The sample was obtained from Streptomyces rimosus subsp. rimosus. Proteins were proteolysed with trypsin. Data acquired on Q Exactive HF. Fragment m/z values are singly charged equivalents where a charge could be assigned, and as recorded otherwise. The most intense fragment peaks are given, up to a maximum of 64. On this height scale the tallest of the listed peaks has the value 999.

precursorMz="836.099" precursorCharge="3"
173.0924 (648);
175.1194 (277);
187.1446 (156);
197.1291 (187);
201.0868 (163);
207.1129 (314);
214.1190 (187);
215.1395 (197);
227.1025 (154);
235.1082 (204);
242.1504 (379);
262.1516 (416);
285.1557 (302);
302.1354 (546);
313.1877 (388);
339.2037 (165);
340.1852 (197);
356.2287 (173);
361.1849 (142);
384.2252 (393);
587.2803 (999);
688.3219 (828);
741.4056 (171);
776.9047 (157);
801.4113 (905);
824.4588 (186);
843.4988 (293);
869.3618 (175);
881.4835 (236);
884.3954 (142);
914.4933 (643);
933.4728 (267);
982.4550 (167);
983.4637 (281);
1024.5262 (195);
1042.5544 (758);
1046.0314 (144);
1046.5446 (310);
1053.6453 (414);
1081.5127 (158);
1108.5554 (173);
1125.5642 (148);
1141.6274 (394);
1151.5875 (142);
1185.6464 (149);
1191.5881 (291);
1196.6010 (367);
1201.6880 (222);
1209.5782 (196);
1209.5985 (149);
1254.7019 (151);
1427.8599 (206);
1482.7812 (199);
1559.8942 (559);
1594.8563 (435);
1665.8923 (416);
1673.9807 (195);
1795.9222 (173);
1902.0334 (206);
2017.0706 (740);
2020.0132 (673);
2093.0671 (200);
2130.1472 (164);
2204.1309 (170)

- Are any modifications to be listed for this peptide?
  Modifications to report: none.

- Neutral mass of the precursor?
  Taking the proton mass 1.00728 off the m/z and then multiplying by 3 gives 2505.275 Da.

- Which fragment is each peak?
  y1 175.12, internal AAA 214.12, b3 242.15, b4 313.19, a5 356.23, y3 361.18, b5 384.23, y5 587.28, y6 688.32, y7 801.41, y8 914.49, y9 1042.55, y10 1141.63, y11 1254.70, b20 2017.07

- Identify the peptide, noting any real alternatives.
  * AVAAAPAEAEQDQLVQLLTPEGER: very strong

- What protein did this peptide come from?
  3-methyl-2-oxobutanoate dehydrogenase subunit alpha (bkdA2, A0ABY3Z2U2), residues 31 to 54.

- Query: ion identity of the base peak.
  m/z 587.2803 represents y5, namely the last 5 residues (PEGER), charge 1+.

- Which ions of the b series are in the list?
  b3, b4, b5 and b20.

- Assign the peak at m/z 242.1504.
  You are looking at b3 at m/z 242.1504, which corresponds to the first 3 residues (AVA), charge 1+.